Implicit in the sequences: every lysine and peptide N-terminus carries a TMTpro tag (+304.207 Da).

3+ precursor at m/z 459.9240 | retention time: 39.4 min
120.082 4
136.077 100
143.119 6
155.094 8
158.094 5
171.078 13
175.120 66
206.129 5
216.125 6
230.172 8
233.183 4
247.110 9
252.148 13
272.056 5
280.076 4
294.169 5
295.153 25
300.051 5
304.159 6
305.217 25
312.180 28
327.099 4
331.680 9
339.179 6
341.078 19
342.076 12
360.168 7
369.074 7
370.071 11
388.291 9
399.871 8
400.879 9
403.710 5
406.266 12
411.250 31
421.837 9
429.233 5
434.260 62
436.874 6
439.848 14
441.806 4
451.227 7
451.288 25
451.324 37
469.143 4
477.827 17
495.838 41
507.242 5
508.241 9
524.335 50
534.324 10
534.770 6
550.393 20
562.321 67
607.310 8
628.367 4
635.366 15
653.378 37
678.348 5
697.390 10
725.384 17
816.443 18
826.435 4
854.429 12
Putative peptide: EQYELVHR, very high, 99%
Modified residues: only the fixed ones
Molecular formula: C55[13C]7H97N15[15N]2O18
Calculated monoisotopic mass: 1376.7373 Da
Mass error: +9.3 ppm
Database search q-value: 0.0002
Protein: Tyrosine-protein phosphatase non-receptor type 12 (Ptpn12, P35831)
Measured neutral mass: 1376.750 Da
Explained peaks:
136.077 imm Y
158.094 y1-NH3
175.120 y1
206.129 y3²⁺
294.169 y2-H2O
295.153 y2-NH3
305.217 intact tag
312.180 y2
406.266 a1
411.250 y3
434.260 b1
524.335 y4
534.324 a2
562.321 b2
635.366 y5-H2O
653.378 y5
697.390 a3
725.384 b3
816.443 y6
826.435 a4
854.429 b4

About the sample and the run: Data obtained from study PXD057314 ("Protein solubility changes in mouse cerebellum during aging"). This sample is of Mus musculus origin. Recorded for this sample: run type: fraction series; material: cerebellum; fraction: 42. The enzyme used for digestion was trypsin. The fragmentation method was HCD, and the measurements were made on Orbitrap Exploris 480.